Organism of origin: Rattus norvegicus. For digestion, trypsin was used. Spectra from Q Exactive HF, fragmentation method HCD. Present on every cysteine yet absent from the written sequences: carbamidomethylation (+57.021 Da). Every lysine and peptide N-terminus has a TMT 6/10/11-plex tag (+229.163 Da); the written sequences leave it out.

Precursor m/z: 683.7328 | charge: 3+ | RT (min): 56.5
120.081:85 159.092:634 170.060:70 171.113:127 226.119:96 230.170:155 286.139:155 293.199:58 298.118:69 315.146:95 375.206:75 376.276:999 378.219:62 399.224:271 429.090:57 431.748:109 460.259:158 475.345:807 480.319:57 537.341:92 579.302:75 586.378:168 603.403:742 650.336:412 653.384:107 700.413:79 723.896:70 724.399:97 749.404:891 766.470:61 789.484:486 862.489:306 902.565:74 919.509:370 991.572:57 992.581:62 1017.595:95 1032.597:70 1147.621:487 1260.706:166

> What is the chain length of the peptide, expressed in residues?
Residues: 14.

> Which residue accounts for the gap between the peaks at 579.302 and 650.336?
Peak-to-peak difference 71.034; matches alanine (A), residue mass 71.037.

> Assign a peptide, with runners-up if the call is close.
* DSFAVLGLDLWQVK, 0.99

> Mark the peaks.
376.28  y1
475.35  y2
603.40  y3
789.48  y4
902.57  y5
1017.60  y6
579.30  b3
650.34  b4
749.40  b5
862.49  b6
919.51  b7
1032.60  b8
1147.62  b9
1260.71  b10
586.38  y3-NH3
171.11  int(AV)
286.14  int(GLD)
315.15  int(WQ)
399.22  int(LGLD)
120.08  F immonium
159.09  W immonium
230.17  tag ion

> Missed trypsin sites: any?
No, none.

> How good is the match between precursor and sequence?
Theory gives m/z 683.7310; the error is then +2.6 ppm.

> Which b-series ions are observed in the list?
b3, b4, b5, b6, b7, b8, b9 and b10.

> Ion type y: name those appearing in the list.
y1, y2, y3, y4, y5 and y6.